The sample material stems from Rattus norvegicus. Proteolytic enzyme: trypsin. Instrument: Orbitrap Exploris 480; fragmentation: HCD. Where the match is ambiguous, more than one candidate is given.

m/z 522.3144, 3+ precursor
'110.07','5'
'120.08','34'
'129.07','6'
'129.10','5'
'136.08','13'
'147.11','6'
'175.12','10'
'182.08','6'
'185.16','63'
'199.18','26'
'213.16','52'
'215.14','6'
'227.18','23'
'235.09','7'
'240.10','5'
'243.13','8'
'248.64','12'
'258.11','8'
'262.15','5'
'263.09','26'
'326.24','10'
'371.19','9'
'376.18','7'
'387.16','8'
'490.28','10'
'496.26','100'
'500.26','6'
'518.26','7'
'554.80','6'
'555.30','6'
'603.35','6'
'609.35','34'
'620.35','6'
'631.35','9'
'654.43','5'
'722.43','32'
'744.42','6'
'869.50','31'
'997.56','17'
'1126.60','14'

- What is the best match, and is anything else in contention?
  VLLLEQFLLPHSR (near certain, 99%)

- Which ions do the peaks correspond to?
  110.07 -> imm H, 120.08 -> imm F, 175.12 -> y1, 185.16 -> a2, 199.18 -> int(LL-CO), 213.16 -> b2, 215.14 -> int(LE-CO), 227.18 -> int(LL), 240.10 -> int(EQ-H2O), 243.13 -> int(LE), 248.64 -> y4^2+, 258.11 -> int(EQ), 262.15 -> y2, 326.24 -> b3, 371.19 -> int(LEQ), 490.28 -> y8-H2O^2+, 496.26 -> y4, 518.26 -> int(LEQF), 554.80 -> y9-H2O^2+, 555.30 -> y9-H2O^2+ M+1, 609.35 -> y5, 620.35 -> y10^2+, 722.43 -> y6, 869.50 -> y7, 997.56 -> y8, 1126.60 -> y9